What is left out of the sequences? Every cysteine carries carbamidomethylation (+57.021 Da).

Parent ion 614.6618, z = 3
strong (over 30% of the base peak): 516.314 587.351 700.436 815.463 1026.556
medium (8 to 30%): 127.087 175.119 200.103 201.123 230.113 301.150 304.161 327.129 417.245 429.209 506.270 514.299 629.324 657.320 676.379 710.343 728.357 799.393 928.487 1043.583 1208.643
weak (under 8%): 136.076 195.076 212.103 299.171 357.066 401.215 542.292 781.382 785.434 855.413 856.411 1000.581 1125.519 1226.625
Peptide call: TQAQLDAAGK(+43.01)DIAVLER
Est. probability: 0.90
Not ruled out: none close
Calculated mass: 1840.9643 Da
Neutral mass: 1840.964 Da
Matched peaks:
| m/z | ion |
|---|---|
| 587.351 | y5 |
| 815.463 | y7 |
| 516.314 | y4 |
| 700.436 | y6 |
| 1026.556 | y9-17 |
| 417.245 | y3 |
| 230.113 | b2 |
| 175.119 | y1 |
| 728.357 | b7 |
| 629.324 | a6 |
| 514.299 | a5 |
| 200.103 | QA internal |
| 710.343 | b7-18 |
| 657.320 | b6 |
| 429.209 | b4 |
| 799.393 | b8 |
| 301.150 | b3 |
| 1043.583 | y9 |
| 304.161 | y2 |
| 856.411 | b9 |
| 212.103 | b2-18 |
| 542.292 | b5 |
| 1125.519 | b11-17 |
| 401.215 | a4 |
| 781.382 | b8-18 |

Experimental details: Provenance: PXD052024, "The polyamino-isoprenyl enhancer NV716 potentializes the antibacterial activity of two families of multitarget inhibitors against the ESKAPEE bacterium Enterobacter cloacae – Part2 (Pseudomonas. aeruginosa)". This one is from Pseudomonas aeruginosa BWHPSA046. Conditions of this sample: strain: PAO1; material: total cell lysate; extract: streptavidin enrichment of desthiobiotin-clicked proteins. Protease for the digest: trypsin. The instrument used was Q Exactive Plus. The peak lists were processed by MaxQuant, which moves fragments of known charge to their 1+ m/z.